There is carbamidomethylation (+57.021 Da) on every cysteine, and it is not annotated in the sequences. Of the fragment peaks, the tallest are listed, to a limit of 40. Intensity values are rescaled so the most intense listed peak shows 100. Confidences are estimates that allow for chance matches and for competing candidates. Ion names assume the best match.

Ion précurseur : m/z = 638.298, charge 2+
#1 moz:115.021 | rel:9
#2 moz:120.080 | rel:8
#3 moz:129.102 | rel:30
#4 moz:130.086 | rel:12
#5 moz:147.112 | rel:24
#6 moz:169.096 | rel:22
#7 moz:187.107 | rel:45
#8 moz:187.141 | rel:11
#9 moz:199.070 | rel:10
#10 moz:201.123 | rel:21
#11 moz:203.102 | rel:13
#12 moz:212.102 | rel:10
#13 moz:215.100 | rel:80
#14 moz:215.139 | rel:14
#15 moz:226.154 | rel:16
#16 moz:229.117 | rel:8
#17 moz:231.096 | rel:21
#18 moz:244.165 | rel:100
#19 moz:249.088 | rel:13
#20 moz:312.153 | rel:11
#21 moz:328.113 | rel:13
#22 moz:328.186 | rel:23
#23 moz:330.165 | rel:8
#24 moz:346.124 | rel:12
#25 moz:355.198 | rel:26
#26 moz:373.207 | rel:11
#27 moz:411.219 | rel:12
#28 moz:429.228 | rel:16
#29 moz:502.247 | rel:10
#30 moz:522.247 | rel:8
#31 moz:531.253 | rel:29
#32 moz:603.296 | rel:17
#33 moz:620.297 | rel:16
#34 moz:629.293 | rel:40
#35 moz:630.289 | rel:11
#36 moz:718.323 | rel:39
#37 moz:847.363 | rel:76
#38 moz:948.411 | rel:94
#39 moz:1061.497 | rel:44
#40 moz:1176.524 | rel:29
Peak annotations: 147.112 [y1 +K] | 244.165 [y2 +P] | 373.207 [y3 +E] | 502.247 [y4 +E] | 603.296 [y5 +T] | 718.323 [y6 +D] | 847.363 [y7 +E] | 948.411 [y8 +T] | 1061.497 [y9 +L] | 531.253 [y9^2] | 1176.524 [y10 +D] | 215.100 [b2 +VD] | 328.186 [b3 +L] | 429.228 [b4 +T] | 129.102 [y1-H2O] | 130.086 [y1-NH3] | 226.154 [y2-H2O] | 355.198 [y3-H2O] | 522.247 [y9-H2O^2] | 411.219 [b4-H2O] | 187.107 [a2] | 629.293 [p-H2O^2] | 201.123 [int(DL-CO)] | 203.102 [int(TE-CO)] | 215.139 [int(LT)] | 229.117 [int(DL)] | 231.096 [int(TE)] | 312.153 [int(DLT-H2O)] | 328.113 [int(TED-H2O)] | 330.165 [int(DLT)] | 346.124 [int(TED)]
Peptide matches: {"VDLTEDTEEPK": 0.99}
Modified residues: none; Molecular formula: C53H86N12O24; Intensity explained: 89%; Bonds covered: 10 of 10; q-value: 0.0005; Taxon: Homo sapiens; Measured neutral mass: 1274.581 Da; Residues whose order the peaks leave open: none

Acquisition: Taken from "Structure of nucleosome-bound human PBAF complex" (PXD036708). Sample: Homo sapiens. Experimental condition: strain: Expi293F; material: purified recombinant PBAF complex bound to acetylated nucleosome; treatment: DSS cross-linking with ADP-BeF3. Peptides were generated by digestion with trypsin. These are HCD spectra acquired on Q Exactive.